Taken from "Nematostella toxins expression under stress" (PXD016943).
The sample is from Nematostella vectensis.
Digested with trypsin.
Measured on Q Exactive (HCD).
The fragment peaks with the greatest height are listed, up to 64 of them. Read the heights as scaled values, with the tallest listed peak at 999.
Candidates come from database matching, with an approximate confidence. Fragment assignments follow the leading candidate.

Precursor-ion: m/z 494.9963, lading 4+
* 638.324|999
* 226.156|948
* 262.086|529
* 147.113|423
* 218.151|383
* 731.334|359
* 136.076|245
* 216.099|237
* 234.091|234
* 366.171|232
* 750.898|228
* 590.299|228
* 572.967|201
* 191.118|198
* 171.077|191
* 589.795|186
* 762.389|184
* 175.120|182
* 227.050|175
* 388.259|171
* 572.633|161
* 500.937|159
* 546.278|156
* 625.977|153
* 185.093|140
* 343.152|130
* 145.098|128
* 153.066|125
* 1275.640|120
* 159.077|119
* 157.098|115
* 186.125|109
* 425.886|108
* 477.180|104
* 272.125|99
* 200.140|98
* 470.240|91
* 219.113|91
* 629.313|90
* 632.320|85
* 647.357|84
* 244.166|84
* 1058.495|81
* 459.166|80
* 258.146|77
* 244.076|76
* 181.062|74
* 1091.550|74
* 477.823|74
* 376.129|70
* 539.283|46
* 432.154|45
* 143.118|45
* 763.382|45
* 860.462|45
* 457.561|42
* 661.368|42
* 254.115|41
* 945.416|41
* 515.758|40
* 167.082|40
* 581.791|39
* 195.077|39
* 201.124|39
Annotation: 147.113 [y1] | 218.151 [y2] | 388.259 [y4] | 244.166 [y5^2+] | 647.357 [y6] | 762.389 [y7] | 1091.550 [y11] | 546.278 [y11^2+] | 589.795 [y12^2+] | 1275.640 [y13] | 638.324 [y13^2+] | 425.886 [y13^3+] | 750.898 [y15^2+] | 500.937 [y15^3+] | 572.633 [y17^3+] | 625.977 [y18^3+] | 262.086 [b2] | 477.180 [b4] | 200.140 [y2-H2O] | 201.124 [y2-NH3] | 629.313 [y13-H2O^2+] | 244.076 [b2-H2O] | 459.166 [b4-H2O] | 343.152 [b6-NH3^2+] | 234.091 [a2] | 157.098 [internal-VG] | 167.082 [internal-PS-H2O] | 185.093 [internal-PS] | 186.125 [internal-GK] | 216.099 [internal-TN] | 226.156 [internal-PK] | 254.115 [internal-PSS-H2O] | 272.125 [internal-PSS] | 376.129 [internal-C[Carbamidomethyl]TN] | 432.154 [internal-DC[Carbamidomethyl]VG] | 572.967 [y17^3+ isotope] | 590.299 [y12^2+ isotope]
Match: TC[Carbamidomethyl]TNPKPSSGGKDC[Carbamidomethyl]VGIAK [0.99]
Mods: carbamidomethylation on C2 and carbamidomethylation on C14
Formula: C80H137N25O29S2
Monoisotopic mass: 1975.9455 Da
Precursor error: +5.3 ppm
Backbone bonds with an ion: 12 of 18
Species: Nematostella vectensis
Precursor neutral mass: 1975.956 Da
Order taken from the database: T3-N4, P5-K6, S9-K12, G16-I17